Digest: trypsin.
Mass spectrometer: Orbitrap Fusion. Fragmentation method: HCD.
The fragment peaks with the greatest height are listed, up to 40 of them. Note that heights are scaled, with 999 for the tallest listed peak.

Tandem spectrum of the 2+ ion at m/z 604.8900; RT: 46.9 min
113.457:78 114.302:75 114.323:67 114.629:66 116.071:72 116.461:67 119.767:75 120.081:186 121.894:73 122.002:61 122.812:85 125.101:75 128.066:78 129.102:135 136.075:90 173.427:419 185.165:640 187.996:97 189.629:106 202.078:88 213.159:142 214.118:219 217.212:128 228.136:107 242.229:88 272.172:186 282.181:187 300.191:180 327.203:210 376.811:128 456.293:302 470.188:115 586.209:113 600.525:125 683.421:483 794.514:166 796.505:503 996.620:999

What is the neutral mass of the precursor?
The neutral mass is 1207.765 Da, from (m/z − 1.00728) × 2.

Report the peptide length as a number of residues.
Residue count: 11.

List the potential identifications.
LVSILNLALPR (high)

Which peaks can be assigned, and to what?
185.165  a2
213.159  b2
228.136  int. LN
272.172  y2
282.181  b3-H2O
300.191  b3
456.293  y4
683.421  y6
796.505  y7
996.620  y9

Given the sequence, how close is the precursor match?
Calculated m/z 604.8899 implies an error of +0.2 ppm.

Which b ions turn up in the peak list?
b2 and b3.

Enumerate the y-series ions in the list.
y2, y4, y6, y7 and y9.

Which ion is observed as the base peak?
m/z 996.620 represents y9, namely the last 9 residues (SILNLALPR), charge 1+.